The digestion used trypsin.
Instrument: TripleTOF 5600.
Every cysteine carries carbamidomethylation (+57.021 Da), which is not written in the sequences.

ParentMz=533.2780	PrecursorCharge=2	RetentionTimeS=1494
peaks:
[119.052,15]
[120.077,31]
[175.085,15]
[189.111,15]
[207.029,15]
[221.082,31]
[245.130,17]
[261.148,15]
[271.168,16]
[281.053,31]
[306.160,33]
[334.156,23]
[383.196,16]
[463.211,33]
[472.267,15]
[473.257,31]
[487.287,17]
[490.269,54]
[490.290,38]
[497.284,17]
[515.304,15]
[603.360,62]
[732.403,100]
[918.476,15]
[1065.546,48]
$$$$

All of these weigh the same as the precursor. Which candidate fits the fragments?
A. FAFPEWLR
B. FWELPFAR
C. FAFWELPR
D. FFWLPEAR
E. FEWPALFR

It's B: FWELPFAR.

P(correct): 0.99
Peaks accounted for:
| m/z | ion |
|---|---|
| 490.269 | y4 |
| 603.360 | y5 +L |
| 732.403 | y6 +E |
| 918.476 | y7 +W |
| 334.156 | b2 +FW |
| 472.267 | y4-18 |
| 473.257 | y4-17 |
| 306.160 | a2 |
| 1065.546 | prec |
| 245.130 | int. PF |